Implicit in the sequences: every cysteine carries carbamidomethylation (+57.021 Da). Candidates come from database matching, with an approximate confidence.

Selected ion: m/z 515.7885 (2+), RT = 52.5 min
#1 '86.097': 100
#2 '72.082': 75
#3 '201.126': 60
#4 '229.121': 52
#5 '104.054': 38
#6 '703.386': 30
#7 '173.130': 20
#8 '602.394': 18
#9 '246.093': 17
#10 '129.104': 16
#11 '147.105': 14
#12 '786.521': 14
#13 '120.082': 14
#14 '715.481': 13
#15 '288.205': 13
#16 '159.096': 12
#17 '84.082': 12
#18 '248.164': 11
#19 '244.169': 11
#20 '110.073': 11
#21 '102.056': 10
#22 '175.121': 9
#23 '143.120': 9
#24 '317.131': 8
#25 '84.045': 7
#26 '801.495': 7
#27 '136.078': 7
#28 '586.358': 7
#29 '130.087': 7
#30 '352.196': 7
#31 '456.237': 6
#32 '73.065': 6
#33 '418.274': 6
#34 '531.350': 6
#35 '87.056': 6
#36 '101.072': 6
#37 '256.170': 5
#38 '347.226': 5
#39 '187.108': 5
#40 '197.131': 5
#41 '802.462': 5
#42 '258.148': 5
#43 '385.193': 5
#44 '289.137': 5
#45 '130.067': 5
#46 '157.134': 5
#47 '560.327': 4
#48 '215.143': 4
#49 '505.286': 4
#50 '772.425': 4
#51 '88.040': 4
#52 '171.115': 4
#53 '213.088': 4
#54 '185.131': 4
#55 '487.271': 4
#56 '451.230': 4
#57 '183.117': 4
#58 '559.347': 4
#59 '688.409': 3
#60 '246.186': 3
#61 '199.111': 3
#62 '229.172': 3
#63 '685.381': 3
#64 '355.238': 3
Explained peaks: 248.164 = y2+, 505.286 = y4+, 703.386 = y6+, 352.196 = y6++, 802.462 = y7+, 229.121 = b2+, 129.104 = y1-H2O+, 130.087 = y1-NH3+, 487.271 = y4-H2O+, 685.381 = y6-H2O+, 88.040 = a1+, 201.126 = a2+, 171.115 = int(PT-CO), 197.131 = int(VP), 199.111 = int(PT), 385.193 = int(PTW), 72.082 = Imm-V, 84.082 = Imm-K-NH3, 86.097 = Imm-L/I, 159.096 = Imm-W
Top hit: DLVPTWATK, 0.95
Theoretical neutral mass: 1029.5495 Da
Error: +12.6 ppm
Explained intensity: 54%
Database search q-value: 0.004
From protein: Nucleolar GTP-binding protein 2 (GNL2, Q13823)
Specificity: one end was not made by the enzyme
Order taken from the database: D1-L2, P4-T5, W6-A7, T8-K9

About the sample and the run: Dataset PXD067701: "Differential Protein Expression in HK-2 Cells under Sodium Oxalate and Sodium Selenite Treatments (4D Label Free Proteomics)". Origin (species): Homo sapiens. Sample details: strain: HK-2; material: cells. The peptides result from digestion with trypsin. MS instrument: Q Exactive | fragmentation: HCD.